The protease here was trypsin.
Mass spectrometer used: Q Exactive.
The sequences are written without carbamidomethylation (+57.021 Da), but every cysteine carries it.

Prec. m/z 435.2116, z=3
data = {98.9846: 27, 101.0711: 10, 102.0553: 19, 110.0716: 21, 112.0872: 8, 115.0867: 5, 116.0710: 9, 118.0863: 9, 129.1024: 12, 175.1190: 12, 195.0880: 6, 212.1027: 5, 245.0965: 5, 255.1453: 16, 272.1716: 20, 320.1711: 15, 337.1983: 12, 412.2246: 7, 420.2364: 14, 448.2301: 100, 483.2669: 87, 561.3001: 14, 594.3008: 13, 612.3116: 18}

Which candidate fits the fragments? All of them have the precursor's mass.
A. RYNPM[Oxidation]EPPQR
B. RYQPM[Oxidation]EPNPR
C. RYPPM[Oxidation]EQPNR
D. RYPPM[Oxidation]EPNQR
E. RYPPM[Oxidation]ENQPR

RYQPM[Oxidation]EPNPR (B). Counting the matched b and y ions gives 2 for A, 6 for B, 2 for C, 2 for D and 3 for E.

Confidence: fairly high
Peak labels:
* 101.0711 = imm(Q)
* 102.0553 = imm(E)
* 112.0872 = imm(R-NH3)
* 175.1190 = y1
* 212.1027 = int(PN)
* 245.0965 = int(PM[Oxidation])
* 255.1453 = y2-NH3
* 272.1716 = y2
* 320.1711 = b2
* 420.2364 = a3
* 448.2301 = b3
* 483.2669 = y4
* 594.3008 = y5-H2O
* 612.3116 = y5